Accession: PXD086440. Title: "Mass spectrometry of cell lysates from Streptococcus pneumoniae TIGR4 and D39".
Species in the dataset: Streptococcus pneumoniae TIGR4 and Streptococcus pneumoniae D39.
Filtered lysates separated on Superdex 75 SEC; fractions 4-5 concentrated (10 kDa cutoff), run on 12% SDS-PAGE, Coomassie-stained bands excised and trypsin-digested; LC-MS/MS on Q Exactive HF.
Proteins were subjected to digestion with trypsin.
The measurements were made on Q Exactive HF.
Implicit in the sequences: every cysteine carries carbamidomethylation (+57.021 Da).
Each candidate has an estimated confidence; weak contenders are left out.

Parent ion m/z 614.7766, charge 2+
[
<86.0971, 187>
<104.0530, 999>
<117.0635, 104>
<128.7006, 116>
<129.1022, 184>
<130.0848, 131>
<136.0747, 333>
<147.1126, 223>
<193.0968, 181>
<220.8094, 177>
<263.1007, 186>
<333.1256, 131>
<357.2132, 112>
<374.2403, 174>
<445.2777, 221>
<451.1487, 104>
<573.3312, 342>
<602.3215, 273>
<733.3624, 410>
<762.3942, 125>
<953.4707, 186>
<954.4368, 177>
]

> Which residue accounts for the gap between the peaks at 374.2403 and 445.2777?
gap=71.0374; residue=alanine (A); residue mass=71.0371

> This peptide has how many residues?
A total of 12 residues.

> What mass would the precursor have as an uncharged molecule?
1227.539 Da, which is the difference m/z − 1.00728 multiplied by 2.

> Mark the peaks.
* 147.1126 = y1 +K
* 374.2403 = y3 +NL
* 445.2777 = y4 +A
* 573.3312 = y6 +GA
* 733.3624 = y7 +C
* 333.1256 = b4
* 129.1022 = y1-H2O
* 130.0848 = y1-NH3
* 357.2132 = y3-NH3
* 86.0971 = immonium L/I
* 104.0530 = immonium M
* 136.0747 = immonium Y

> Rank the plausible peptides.
  SGMGYCGAANLK [99%]

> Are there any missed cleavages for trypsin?
None.